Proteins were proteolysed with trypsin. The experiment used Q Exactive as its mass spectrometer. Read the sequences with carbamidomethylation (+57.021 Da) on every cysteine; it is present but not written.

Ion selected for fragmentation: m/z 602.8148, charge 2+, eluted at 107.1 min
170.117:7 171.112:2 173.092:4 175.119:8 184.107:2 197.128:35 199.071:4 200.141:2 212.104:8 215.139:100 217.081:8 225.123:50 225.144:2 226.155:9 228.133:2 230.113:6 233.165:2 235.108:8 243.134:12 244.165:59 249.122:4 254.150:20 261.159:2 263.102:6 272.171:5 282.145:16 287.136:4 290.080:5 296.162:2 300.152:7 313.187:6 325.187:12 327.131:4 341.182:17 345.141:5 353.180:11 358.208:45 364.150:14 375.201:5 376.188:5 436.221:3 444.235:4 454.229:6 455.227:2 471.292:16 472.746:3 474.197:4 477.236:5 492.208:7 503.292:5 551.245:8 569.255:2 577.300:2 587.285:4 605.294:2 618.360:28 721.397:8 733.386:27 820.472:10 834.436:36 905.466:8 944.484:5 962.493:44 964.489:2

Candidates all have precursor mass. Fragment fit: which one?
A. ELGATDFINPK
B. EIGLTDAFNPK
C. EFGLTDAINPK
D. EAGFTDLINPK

The answer is A. b and y ions matched in the spectrum: 10 for A, 6 for B, 3 for C and 3 for D.

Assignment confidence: almost certain
Peak labels:
ion	m/z
internal LG	171.112
internal AT	173.092
internal NP-28	184.107
internal TD-18	199.071
internal IN-28	200.141
internal NP	212.104
a2	215.139
internal TD	217.081
b2-18	225.123
y2-18	226.155
internal IN	228.133
internal GAT	230.113
internal FI-28	233.165
internal DF-28	235.108
b2	243.134
y2	244.165
internal FI	261.159
internal DF	263.102
b3-18	282.145
b3	300.152
internal INP	325.187
y3-17	341.182
internal GATD	345.141
b4-18	353.180
y3	358.208
internal TDF	364.150
internal FIN	375.201
internal DFI	376.188
y8-18^2	444.235
b5-18	454.229
y4	471.292
y9-18^2	472.746
internal TDFI	477.236
b6-18	569.255
y5	618.360
y6	733.386
y7	834.436
y8	905.466
y9-18	944.484
y9	962.493